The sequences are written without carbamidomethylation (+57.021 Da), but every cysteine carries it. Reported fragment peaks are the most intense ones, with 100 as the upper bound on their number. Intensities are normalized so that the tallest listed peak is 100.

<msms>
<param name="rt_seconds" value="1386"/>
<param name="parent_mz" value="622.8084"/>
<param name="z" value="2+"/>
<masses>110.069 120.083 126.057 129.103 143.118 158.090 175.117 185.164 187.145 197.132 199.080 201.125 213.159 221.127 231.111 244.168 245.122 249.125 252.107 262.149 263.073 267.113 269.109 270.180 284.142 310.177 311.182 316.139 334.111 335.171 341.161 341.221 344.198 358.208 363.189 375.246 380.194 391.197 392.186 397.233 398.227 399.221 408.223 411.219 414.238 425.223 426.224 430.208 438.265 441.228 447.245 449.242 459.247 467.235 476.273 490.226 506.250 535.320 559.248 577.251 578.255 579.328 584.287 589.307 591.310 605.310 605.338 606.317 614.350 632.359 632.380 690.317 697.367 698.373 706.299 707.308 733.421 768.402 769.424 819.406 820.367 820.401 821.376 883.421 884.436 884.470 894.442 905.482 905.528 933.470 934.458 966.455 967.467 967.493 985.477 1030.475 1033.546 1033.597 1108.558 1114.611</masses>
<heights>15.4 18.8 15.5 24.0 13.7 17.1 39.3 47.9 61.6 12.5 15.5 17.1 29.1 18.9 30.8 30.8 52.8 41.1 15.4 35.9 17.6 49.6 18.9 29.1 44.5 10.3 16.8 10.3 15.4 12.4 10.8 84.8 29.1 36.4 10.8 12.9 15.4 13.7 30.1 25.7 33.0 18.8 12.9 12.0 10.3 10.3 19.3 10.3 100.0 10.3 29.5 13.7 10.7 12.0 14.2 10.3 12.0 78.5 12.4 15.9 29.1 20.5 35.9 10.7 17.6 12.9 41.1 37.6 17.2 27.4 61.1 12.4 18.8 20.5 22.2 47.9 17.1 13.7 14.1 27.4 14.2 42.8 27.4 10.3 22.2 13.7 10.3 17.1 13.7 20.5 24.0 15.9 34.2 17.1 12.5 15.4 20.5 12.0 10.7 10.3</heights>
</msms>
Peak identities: [(110.07, "immonium H"), (158.09, "y1-NH3"), (175.12, "y1"), (187.15, "a2"), (245.12, "y2-NH3"), (262.15, "y2"), (430.21, "y4-NH3"), (584.29, "y5"), (697.37, "y6"), (768.40, "y7"), (883.42, "y8"), (1030.48, "y9")]
Call: TIM(+15.99)DALHNASR [90%]
Theoretical neutral mass: 1243.5979 Da; Precursor error: +3.5 ppm; Bond coverage: 7 of 10; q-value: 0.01; Source protein: Intraflagellar transport protein 74 homolog (Ift74, Q8BKE9); Residues: 589-599; Species: Mus musculus; Neutral mass: 1243.602 Da

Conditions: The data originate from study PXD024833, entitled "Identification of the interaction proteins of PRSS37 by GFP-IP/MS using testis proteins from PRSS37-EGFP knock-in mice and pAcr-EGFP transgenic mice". The sample was prepared from Mus musculus. The study seeks interaction partners of the testis serine protease PRSS37. GFP immunoprecipitations from testis lysates of PRSS37-EGFP knock-in heterozygous mice (three) were compared with those from pAcr-EGFP transgenic mice (three), which served as negative controls for nonspecific binding to anti-GFP beads. Testis lysates immunoprecipitated with anti-GFP mAb magnetic beads; SDS elution, TCA precipitation, reduction/alkylation, trypsin digestion; nanoLC C18 90 min gradient on TripleTOF 5600, IDA mode. The sample: material: testis; genotype: PRSS37-EGFP knock-in heterozygous; extract: anti-GFP immunoprecipitation. Proteolysis: trypsin. Instrument | TripleTOF 5600.